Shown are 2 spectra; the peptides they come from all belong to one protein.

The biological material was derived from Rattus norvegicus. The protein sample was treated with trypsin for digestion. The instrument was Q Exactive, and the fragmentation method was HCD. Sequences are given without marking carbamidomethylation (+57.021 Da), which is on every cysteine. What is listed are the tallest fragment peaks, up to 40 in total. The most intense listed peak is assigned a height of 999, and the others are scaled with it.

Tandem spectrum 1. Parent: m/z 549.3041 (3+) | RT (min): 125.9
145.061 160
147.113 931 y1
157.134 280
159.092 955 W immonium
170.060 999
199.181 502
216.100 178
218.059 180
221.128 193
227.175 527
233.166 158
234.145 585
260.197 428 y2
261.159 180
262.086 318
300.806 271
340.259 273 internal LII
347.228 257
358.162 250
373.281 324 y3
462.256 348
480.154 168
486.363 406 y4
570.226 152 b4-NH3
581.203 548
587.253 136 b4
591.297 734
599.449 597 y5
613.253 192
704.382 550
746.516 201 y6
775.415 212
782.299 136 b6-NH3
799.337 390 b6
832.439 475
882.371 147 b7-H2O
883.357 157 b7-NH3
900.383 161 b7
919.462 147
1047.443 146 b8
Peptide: WERDPDTFLIIIK (very high, 99%)
Likely interfering peptide: TCGFDFSGALEDISK (3+), giving y2 234.145, b2 262.086, y3 347.228, y4 462.256, b5 581.203, y5 591.297, y6 704.382, y7 775.415, y8 832.439

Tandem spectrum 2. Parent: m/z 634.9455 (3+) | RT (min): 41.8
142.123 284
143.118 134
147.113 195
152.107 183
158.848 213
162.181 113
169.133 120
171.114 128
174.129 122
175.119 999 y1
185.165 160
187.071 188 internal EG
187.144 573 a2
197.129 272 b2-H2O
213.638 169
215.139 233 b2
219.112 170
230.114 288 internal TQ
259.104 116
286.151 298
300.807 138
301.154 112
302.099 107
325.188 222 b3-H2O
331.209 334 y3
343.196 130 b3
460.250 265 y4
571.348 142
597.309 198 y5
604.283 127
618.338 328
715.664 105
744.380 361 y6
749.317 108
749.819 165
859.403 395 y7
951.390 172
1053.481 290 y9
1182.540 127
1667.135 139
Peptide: LTQACM[+15.9949]EGHDFHEGVR (very high, 99%)

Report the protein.
3-hydroxyisobutyryl-CoA hydrolase, mitochondrial (Hibch, Q5XIE6).

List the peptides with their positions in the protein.
WERDPDTFLIIIK (74-86), LTQACMEGHDFHEGVR (331-346).

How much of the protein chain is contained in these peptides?
They account for 29 of the protein's 385 residues (8%).